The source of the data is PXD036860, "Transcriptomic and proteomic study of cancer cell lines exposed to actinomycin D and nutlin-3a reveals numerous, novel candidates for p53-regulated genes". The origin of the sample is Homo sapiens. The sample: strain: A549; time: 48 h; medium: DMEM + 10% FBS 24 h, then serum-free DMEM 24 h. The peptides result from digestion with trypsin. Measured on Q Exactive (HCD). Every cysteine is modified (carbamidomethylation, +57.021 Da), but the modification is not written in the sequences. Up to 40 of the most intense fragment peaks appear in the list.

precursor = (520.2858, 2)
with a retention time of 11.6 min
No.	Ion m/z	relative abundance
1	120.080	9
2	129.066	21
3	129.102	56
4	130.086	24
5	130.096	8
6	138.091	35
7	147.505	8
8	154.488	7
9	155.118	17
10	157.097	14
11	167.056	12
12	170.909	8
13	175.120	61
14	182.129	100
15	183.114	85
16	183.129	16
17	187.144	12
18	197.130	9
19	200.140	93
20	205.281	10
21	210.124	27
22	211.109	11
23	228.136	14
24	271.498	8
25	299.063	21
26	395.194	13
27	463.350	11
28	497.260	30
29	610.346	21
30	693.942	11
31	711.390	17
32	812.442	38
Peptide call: QVTTINAHR (confidence 0.99)
PTMs: none | Chemical formula: C43H74N16O14 | Theoretical neutral mass: 1038.5570 Da | Bond coverage: 5 of 8 | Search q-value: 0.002 | Protein: Pappalysin-1 (PAPPA, Q13219) | Species: Homo sapiens | Precursor neutral mass: 1038.557 Da | Residues the ladder does not order: Q1-V2, N6-H8
Assignments:
* 175.120 = y1
* 200.140 = a2
* 210.124 = b2-H2O
* 211.109 = b2-NH3
* 228.136 = b2
* 497.260 = y4
* 610.346 = y5
* 711.390 = y6
* 812.442 = y7